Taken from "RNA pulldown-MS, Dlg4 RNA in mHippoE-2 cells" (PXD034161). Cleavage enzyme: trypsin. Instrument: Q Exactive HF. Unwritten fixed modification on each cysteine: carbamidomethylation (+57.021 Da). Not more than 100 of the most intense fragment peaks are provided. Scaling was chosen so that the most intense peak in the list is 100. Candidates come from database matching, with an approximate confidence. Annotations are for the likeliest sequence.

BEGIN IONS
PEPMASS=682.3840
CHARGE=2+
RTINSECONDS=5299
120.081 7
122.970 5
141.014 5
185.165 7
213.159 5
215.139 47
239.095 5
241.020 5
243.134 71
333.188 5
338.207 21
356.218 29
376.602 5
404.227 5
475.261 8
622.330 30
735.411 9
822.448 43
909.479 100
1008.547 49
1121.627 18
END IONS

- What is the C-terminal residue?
  Arginine, i.e. R.

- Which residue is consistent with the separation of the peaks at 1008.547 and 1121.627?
  The step is 113.080; leucine or isoleucine (L/I) has residue mass 113.084 and matches it.

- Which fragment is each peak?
  333.188 -> y3 | 404.227 -> y4 | 475.261 -> y5 | 622.330 -> y6 | 735.411 -> y7 | 822.448 -> y8 | 909.479 -> y9 | 1008.547 -> y10 | 1121.627 -> y11 | 243.134 -> b2 | 356.218 -> b3 | 338.207 -> b3-H2O | 215.139 -> a2 | 185.165 -> int. LV-CO | 213.159 -> int. LV | 120.081 -> immonium F

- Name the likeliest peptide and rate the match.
  ELLVSSIFAAASR (0.99)

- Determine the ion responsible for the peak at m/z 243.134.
  The m/z 243.134 peak is b2, meaning the first 2 residues (EL), charge 1+.